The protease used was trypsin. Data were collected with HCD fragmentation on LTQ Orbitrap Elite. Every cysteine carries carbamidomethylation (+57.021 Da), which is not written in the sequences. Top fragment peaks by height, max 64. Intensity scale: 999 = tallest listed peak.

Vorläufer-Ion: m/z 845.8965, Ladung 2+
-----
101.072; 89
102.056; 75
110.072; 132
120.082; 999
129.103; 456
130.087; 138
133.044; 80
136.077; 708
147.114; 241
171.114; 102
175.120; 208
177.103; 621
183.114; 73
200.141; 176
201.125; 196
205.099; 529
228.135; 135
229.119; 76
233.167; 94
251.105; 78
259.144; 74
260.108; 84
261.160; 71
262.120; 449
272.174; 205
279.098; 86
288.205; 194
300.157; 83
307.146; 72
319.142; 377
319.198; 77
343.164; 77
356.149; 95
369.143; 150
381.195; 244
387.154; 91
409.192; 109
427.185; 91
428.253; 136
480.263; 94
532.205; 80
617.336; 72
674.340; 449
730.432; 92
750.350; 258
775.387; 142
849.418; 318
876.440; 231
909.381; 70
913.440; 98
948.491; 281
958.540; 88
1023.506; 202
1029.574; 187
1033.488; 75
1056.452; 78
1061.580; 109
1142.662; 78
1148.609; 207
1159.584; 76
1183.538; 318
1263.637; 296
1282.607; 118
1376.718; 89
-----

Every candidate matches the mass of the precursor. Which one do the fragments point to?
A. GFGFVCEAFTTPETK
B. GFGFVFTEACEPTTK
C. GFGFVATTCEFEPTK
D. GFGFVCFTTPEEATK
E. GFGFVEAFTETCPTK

D; GFGFVCFTTPEEATK.

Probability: 99%
Peak annotations:
| m/z | ion |
|---|---|
| 102.056 | immonium E |
| 120.082 | immonium F |
| 129.103 | y1-H2O |
| 130.087 | y1-NH3 |
| 133.044 | immonium C(cam) |
| 147.114 | y1 |
| 177.103 | a2 |
| 205.099 | b2 |
| 262.120 | b3 |
| 300.157 | int. TTP |
| 319.198 | y3 |
| 356.149 | int. PEE |
| 381.195 | a4 |
| 409.192 | b4 |
| 427.185 | int. PEEA |
| 674.340 | y6 |
| 775.387 | y7 |
| 876.440 | y8 |
| 1023.506 | y9 |
| 1183.538 | y10 |
| 1282.607 | y11 |